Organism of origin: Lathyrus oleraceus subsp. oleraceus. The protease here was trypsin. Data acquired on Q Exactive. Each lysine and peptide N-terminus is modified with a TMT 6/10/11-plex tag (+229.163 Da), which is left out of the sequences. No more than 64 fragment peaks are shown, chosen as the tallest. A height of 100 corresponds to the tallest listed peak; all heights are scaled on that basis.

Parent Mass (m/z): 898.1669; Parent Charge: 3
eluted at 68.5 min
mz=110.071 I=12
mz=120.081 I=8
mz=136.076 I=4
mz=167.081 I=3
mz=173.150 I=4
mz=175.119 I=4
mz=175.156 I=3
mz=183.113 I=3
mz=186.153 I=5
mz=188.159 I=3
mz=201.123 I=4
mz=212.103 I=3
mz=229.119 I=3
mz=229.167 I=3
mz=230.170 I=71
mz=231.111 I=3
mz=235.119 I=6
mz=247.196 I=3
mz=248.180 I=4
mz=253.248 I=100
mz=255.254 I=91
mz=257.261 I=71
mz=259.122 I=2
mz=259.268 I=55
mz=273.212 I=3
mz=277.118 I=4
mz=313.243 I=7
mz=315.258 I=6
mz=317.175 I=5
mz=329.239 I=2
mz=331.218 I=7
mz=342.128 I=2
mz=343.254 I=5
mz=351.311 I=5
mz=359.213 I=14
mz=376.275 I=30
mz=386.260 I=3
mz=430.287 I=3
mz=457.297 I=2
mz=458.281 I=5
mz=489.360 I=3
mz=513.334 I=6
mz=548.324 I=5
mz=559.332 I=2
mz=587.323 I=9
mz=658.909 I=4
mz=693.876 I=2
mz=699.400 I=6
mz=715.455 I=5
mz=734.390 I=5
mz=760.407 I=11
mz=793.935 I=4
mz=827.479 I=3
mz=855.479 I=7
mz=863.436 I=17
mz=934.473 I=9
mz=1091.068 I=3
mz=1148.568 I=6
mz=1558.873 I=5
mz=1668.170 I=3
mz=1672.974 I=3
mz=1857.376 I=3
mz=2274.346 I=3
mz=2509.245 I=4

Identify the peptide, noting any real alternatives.
1. EVEFEAVDIDIFKGEHK (prob. 0.99)

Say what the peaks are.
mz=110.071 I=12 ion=H immonium
mz=120.081 I=8 ion=F immonium
mz=136.076 I=4 ion=?
mz=167.081 I=3 ion=?
mz=173.150 I=4 ion=?
mz=175.119 I=4 ion=?
mz=175.156 I=3 ion=?
mz=183.113 I=3 ion=?
mz=186.153 I=5 ion=?
mz=188.159 I=3 ion=?
mz=201.123 I=4 ion=?
mz=212.103 I=3 ion=?
mz=229.119 I=3 ion=?
mz=229.167 I=3 ion=?
mz=230.170 I=71 ion=intact tag
mz=231.111 I=3 ion=?
mz=235.119 I=6 ion=?
mz=247.196 I=3 ion=?
mz=248.180 I=4 ion=?
mz=253.248 I=100 ion=?
mz=255.254 I=91 ion=?
mz=257.261 I=71 ion=?
mz=259.122 I=2 ion=?
mz=259.268 I=55 ion=?
mz=273.212 I=3 ion=?
mz=277.118 I=4 ion=?
mz=313.243 I=7 ion=?
mz=315.258 I=6 ion=?
mz=317.175 I=5 ion=?
mz=329.239 I=2 ion=?
mz=331.218 I=7 ion=a1
mz=342.128 I=2 ion=?
mz=343.254 I=5 ion=?
mz=351.311 I=5 ion=?
mz=359.213 I=14 ion=b1
mz=376.275 I=30 ion=y1
mz=386.260 I=3 ion=?
mz=430.287 I=3 ion=a2
mz=457.297 I=2 ion=?
mz=458.281 I=5 ion=b2
mz=489.360 I=3 ion=?
mz=513.334 I=6 ion=y2
mz=548.324 I=5 ion=?
mz=559.332 I=2 ion=a3
mz=587.323 I=9 ion=b3
mz=658.909 I=4 ion=y7++
mz=693.876 I=2 ion=?
mz=699.400 I=6 ion=y4
mz=715.455 I=5 ion=?
mz=734.390 I=5 ion=b4
mz=760.407 I=11 ion=?
mz=793.935 I=4 ion=?
mz=827.479 I=3 ion=?
mz=855.479 I=7 ion=?
mz=863.436 I=17 ion=b5
mz=934.473 I=9 ion=b6
mz=1091.068 I=3 ion=?
mz=1148.568 I=6 ion=b8
mz=1558.873 I=5 ion=?
mz=1668.170 I=3 ion=?
mz=1672.974 I=3 ion=?
mz=1857.376 I=3 ion=?
mz=2274.346 I=3 ion=?
mz=2509.245 I=4 ion=?

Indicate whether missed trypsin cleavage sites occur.
It contains 1, located after K13.

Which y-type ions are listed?
y1, y2, y4 and y7.